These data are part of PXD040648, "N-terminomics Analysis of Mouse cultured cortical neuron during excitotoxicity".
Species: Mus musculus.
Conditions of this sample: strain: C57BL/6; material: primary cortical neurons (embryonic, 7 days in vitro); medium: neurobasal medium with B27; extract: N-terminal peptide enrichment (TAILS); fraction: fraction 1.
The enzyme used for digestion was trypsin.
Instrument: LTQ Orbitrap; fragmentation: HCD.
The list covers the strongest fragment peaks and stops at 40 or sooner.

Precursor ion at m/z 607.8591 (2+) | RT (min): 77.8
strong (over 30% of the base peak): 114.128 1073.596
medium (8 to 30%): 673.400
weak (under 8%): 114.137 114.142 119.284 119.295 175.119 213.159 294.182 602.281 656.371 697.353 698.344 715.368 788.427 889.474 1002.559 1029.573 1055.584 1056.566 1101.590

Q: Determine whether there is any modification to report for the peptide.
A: Yes. Modification(s): dimethylation on the N-terminus.

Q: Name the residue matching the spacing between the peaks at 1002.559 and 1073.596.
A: The match is alanine (A): gap 71.037, residue mass 71.037.

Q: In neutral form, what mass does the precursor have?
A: Mass (neutral) 1213.704 Da, computed as (m/z − 1.00728) × 2.

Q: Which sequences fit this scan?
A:
1) (+28.03)-IALTDNSLIAR (90%)

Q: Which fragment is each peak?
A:
175.119,y1
673.400,y6
788.427,y7
889.474,y8
1002.559,y9
1073.596,y10
213.159,b2
1055.584,y10-H2O
1056.566,y10-NH3
114.128,a1

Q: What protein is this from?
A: Large ribosomal subunit protein uL30 (Rpl7, P14148), residues 189 to 199.

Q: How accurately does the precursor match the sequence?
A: Calculated m/z: 607.8588; error: +0.5 ppm.

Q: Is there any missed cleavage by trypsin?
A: No, none.